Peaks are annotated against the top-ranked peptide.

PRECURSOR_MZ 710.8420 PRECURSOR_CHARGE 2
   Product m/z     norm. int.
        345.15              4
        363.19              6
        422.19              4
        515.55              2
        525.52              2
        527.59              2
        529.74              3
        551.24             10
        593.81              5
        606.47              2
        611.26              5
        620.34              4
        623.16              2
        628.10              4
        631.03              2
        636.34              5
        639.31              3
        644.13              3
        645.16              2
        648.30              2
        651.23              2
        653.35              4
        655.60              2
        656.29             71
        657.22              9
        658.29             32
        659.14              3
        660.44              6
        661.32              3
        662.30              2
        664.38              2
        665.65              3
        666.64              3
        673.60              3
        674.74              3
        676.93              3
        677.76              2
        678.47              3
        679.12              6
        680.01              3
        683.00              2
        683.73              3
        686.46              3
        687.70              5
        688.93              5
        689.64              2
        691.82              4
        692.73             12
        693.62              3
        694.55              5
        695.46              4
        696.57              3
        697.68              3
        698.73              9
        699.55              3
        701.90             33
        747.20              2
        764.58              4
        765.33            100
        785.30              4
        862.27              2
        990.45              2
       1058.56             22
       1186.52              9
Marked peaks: 345.15 y3-H2O; 363.19 y3; 636.34 b4; 639.31 y6-NH3; 656.29 y6; 657.22 y6+i; 701.90 precursor-H2O²⁺; 765.33 b5; 785.30 y7; 1058.56 b8; 1186.52 b9
Putative peptide: (tmt)-ADGYEPPVQES
Assignment confidence: very strong
Alternative assignments: none in contention
Elemental formula: C59[13C]4H94N13[15N]O23; Precursor error: -1.9 ppm; Backbone bonds with an ion: 4 of 10; Residues whose order the peaks leave open: A1-Y4, P6-V8, E10-S11

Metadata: The sample material stems from Rattus norvegicus. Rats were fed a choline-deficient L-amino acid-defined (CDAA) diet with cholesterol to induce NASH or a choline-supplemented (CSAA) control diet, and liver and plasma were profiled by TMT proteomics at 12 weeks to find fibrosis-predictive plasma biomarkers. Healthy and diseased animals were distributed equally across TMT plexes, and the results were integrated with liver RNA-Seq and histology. Proteolysis: trypsin. Spectra were recorded on Orbitrap Fusion Lumos using CID fragmentation. Fragment m/z values are accurate only to about 0.5.